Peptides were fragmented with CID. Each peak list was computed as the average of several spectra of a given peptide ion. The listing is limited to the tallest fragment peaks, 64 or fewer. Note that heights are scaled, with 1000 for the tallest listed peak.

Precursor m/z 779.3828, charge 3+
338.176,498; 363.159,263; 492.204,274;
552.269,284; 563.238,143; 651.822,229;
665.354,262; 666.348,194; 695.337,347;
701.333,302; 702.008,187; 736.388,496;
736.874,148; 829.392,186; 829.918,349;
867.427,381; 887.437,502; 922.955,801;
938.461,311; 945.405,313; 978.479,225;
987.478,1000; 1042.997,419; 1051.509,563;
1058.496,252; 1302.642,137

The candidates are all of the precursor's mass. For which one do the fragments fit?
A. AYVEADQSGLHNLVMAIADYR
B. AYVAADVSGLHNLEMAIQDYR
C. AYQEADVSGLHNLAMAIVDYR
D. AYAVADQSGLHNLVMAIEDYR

C (AYQEADVSGLHNLAMAIVDYR).

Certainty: 0.99
Marked peaks: 338.176 -> y2 | 552.269 -> y4 | 665.354 -> y5 | 736.388 -> y6 | 867.427 -> y7 | 938.461 -> y8 | 1302.642 -> y11 | 651.822 -> y11^2 | 736.874 -> y13^2 | 829.918 -> y15^2 | 887.437 -> y16^2 | 922.955 -> y17^2 | 987.478 -> y18^2 | 1051.509 -> y19^2 | 701.333 -> y19^3 | 363.159 -> b3 | 492.204 -> b4 | 563.238 -> b5 | 978.479 -> y18-H2O^2 | 1042.997 -> y19-NH3^2 | 666.348 -> y5 iso1